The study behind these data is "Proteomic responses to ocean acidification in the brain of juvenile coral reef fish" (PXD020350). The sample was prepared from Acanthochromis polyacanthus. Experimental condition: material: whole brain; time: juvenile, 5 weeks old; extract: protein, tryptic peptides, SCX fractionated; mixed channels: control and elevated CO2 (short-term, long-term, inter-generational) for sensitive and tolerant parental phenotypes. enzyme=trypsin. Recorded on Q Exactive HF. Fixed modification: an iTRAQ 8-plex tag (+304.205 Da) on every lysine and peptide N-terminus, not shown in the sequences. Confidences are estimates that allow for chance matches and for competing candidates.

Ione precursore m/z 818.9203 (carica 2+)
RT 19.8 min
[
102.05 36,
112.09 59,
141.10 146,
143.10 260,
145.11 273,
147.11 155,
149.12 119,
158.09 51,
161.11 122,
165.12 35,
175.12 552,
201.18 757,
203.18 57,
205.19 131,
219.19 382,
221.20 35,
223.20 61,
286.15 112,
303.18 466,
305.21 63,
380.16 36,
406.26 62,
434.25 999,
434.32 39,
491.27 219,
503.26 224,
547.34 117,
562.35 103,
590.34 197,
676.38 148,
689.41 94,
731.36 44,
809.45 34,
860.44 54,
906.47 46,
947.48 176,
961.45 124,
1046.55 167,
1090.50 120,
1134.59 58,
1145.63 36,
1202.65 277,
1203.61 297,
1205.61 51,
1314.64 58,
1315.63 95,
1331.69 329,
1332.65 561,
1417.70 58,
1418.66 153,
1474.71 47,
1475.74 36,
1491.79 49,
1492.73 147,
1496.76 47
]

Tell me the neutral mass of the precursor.
1635.826 Da, which is the difference m/z − 1.00728 multiplied by 2.

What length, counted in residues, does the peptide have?
It contains 11 residues.

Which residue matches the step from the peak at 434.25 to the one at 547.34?
They sit 113.09 apart, and that matches leucine or isoleucine (L/I) (residue mass 113.08).

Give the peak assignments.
{"175.12": "y1 +R", "303.18": "y2 +Q", "503.26": "y4 +AE", "731.36": "y6 +VE", "961.45": "y8 +TE", "1090.50": "y9 +E", "1203.61": "y10 +L", "434.25": "b1 +E", "547.34": "b2 +L", "676.38": "b3 +E", "906.47": "b5 +TE", "1134.59": "b7 +VE", "1205.61": "b8 +A", "158.09": "y1-NH3", "286.15": "y2-NH3", "406.26": "a1", "102.05": "imm. E", "112.09": "imm. R-NH3", "305.21": "cleaved tag"}

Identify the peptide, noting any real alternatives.
#1 ELETEVEAEQR (prob. 0.99)